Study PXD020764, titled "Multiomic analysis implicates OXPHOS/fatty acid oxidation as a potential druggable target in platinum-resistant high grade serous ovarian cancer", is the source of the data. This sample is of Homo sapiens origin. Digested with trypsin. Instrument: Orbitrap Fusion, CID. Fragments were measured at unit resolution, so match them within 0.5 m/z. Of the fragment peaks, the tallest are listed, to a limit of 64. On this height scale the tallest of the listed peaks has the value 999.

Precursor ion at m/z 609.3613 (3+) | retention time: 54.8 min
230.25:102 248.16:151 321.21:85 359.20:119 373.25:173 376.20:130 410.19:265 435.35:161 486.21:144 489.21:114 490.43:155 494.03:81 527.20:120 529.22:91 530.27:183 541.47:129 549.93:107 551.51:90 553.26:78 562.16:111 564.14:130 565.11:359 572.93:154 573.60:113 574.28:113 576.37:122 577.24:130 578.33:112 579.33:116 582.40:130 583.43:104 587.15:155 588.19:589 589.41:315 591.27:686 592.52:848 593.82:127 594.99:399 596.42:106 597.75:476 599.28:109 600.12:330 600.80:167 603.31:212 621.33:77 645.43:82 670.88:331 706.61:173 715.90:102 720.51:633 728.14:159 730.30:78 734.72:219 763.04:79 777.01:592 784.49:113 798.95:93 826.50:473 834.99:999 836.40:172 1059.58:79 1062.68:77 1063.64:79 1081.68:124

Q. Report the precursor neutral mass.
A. Taking the proton mass 1.00728 off the m/z and then multiplying by 3 gives 1825.062 Da.

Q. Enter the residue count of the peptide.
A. Peptide length = 13 residues.

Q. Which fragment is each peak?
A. [(486.21, "y4"), (784.49, "y6"), (1081.68, "y9"), (541.47, "y9(2+)"), (734.72, "y12(2+)"), (359.20, "b1"), (373.25, "b4(2+)"), (670.88, "b9(2+)"), (720.51, "b10(2+)"), (777.01, "b11(2+)"), (826.50, "b12(2+)"), (551.51, "b12(3+)"), (596.42, "y5-H2O"), (1063.64, "y9-H2O")]

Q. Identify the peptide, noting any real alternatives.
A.
- (+229.16)-ETERPSIK(+42.01)QVIVR (confident)

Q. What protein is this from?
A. Anillin (ANLN, Q9NQW6), residues 683 to 695.

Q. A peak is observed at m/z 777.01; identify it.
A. m/z: 777.01 | Ion: b11(2+) | Description: the first 11 residues (ETERPSIKQVI), charge 2+

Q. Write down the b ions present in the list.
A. b1, b4, b9, b10, b11 and b12.

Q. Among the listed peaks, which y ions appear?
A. y4, y6, y9 and y12.